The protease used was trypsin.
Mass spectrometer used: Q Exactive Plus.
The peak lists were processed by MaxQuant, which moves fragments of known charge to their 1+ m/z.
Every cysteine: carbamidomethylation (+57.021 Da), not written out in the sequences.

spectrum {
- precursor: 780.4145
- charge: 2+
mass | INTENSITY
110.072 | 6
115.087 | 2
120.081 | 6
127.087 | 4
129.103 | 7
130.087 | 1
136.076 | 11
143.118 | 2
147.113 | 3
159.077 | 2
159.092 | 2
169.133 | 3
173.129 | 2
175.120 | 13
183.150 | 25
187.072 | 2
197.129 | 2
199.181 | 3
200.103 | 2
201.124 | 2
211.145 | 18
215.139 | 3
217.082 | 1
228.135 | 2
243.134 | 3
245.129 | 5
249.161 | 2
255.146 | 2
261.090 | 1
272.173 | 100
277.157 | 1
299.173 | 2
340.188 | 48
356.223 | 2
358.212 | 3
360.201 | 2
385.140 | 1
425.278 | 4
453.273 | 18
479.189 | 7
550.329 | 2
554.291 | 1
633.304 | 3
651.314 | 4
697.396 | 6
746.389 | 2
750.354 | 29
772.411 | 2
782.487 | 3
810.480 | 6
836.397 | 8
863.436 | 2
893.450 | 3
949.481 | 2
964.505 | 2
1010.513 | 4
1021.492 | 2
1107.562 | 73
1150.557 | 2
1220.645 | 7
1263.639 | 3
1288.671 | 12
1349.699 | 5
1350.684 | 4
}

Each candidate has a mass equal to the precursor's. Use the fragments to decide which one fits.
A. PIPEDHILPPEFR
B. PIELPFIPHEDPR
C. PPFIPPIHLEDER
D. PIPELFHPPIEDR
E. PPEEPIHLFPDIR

Selected: B, PIELPFIPHEDPR. How many b and y ions match? 3 for A, 16 for B, 1 for C, 7 for D and 1 for E.

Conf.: firm
What each peak is:
immonium H 110.072
immonium F 120.081
y(1) 175.120
a(2) 183.150
b(2) 211.145
int IE-CO 215.139
int IE 243.134
int PF 245.129
y(2)-NH3 255.146
y(2) 272.173
b(3) 340.188
int IEL 356.223
int LPF 358.212
a(4) 425.278
b(4) 453.273
int PHED 479.189
b(5) 550.329
y(9)++ 554.291
b(6) 697.396
y(6) 750.354
a(7) 782.487
b(7) 810.480
y(7) 863.436
y(8) 1010.513
y(9) 1107.562
y(10) 1220.645
b(11) 1288.671
y(11) 1349.699